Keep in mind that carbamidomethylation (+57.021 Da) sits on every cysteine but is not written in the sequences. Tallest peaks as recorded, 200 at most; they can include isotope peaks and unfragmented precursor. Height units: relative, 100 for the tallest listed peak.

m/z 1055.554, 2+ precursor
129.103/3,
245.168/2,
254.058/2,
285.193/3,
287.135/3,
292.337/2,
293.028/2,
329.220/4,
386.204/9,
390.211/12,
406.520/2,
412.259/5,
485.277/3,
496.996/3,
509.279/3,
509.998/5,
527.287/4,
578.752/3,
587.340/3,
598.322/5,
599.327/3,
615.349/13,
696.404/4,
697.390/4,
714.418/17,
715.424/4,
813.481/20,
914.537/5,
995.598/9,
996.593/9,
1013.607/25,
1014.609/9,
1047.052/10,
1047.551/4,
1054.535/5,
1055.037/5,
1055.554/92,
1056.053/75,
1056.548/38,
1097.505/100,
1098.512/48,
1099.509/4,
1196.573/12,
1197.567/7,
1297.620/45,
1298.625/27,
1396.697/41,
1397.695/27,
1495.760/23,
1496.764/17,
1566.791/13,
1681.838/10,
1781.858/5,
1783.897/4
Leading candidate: KTVTNAVVTVPAYFNDSQR
Confidence in the match: high, 90%
Explained intensity: 90%; Source protein: Heat shock cognate 71 kDa protein (HSPA8, P11142); Position in protein: 137-155; Species: Homo sapiens; Neutral mass: 2109.093 Da; Order not fixed by the main ion series: K1-V3, T4-N5, P11-D16, S17-R19
Peak assignments: int(TNA) (287.135); b3 (329.220); int(VTNA) (386.204); y3 (390.211); b4-H2O (412.259); b5-NH3 (527.287); b6-NH3 (598.322); b6-NH3 isotope (599.327); b6 (615.349); b7-H2O (696.404); b7-NH3 (697.390); b7 (714.418); b7 isotope (715.424); b8 (813.481); b9 (914.537); b10-H2O (995.598); b10-H2O isotope (996.593); b10 (1013.607); b10 isotope (1014.609); precursor++ (1055.554); precursor++ isotope (1056.053); precursor++ 2nd isotope (1056.548); y9 (1097.505); y9 isotope (1098.512); y9 2nd isotope (1099.509); y10 (1196.573); y10 isotope (1197.567); y11 (1297.620); y11 isotope (1298.625); y12 (1396.697); y12 isotope (1397.695); y13 (1495.760); y13 isotope (1496.764); y14 (1566.791)

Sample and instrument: Sampled organism(s): Homo sapiens. Acquired with HCD fragmentation.